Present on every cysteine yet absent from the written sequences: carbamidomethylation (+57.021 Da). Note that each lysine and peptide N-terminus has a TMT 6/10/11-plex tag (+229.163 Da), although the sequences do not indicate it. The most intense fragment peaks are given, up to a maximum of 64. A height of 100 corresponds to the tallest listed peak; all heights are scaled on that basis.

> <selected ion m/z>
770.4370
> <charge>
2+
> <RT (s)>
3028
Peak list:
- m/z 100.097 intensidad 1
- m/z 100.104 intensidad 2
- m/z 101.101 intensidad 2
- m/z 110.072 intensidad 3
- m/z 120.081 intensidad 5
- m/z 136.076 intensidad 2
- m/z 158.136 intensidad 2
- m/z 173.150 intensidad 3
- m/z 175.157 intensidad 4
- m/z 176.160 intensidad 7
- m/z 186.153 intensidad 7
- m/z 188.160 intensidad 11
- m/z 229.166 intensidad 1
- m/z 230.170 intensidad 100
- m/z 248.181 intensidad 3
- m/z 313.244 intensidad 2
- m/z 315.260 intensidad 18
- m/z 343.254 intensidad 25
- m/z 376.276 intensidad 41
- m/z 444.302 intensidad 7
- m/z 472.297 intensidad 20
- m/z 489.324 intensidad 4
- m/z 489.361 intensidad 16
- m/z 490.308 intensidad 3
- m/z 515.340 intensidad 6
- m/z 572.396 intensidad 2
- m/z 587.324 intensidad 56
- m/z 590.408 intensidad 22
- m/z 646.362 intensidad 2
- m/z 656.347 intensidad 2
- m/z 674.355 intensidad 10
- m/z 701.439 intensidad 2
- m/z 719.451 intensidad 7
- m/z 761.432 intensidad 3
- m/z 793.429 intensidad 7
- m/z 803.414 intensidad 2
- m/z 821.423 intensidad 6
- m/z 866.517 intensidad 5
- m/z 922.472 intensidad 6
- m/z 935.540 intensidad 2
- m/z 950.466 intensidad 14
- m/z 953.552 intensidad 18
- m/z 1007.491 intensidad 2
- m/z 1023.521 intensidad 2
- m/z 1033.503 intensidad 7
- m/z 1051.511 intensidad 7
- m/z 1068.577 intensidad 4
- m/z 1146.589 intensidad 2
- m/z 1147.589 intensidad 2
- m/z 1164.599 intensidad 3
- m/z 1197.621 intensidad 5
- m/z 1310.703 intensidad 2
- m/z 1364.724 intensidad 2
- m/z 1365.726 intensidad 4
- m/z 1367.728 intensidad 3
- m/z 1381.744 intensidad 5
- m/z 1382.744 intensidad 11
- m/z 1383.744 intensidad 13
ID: LEDSFETLK
Confidence: 0.99
Modifications: only the fixed ones | Molecular formula: C64[13C]8H116N12[15N]2O22 | Theoretical neutral mass: 1538.8598 Da | Error: -0.2 ppm | Intensity explained: 81% | Backbone bonds with an ion: 8 of 8 | Source protein: Transmembrane and coiled-coil domains protein 1 (Tmcc1, Q69ZZ6) | Measured neutral mass: 1538.859 Da | Residues whose order the peaks leave open: none
Interpreted peaks: imm. F at 120.081; cleaved tag at 230.170; a1 at 315.260; b1 at 343.254; y1 at 376.276; a2 at 444.302; b2 at 472.297; y2 at 489.361; y3-H2O at 572.396; b3 at 587.324; y3 at 590.408; a4 at 646.362; b4-H2O at 656.347; b4 at 674.355; y4-H2O at 701.439; y4 at 719.451; prec-H2O++ at 761.432; a5 at 793.429; b5-H2O at 803.414; b5 at 821.423; y5 at 866.517; a6 at 922.472; y6-H2O at 935.540; b6 at 950.466; y6 at 953.552; a7 at 1023.521; b7-H2O at 1033.503; b7 at 1051.511; y7 at 1068.577; b8-H2O at 1146.589; b8-H2O 13C at 1147.589; b8 at 1164.599; y8 at 1197.621

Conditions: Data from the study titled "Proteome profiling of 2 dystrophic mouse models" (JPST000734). Biological source: Mus musculus. Recorded for this sample: strain: C57BL/6 background; material: tibialis anterior muscle; health: mixed: healthy and Duchenne muscular dystrophy models; time: 16 weeks of age; multiplexed genotypes: wild type, mdx, mdx52 (3 mice each); fraction: IEF fraction 25. Digestion: trypsin. Instrument used: Q Exactive. Fragmentation used: HCD.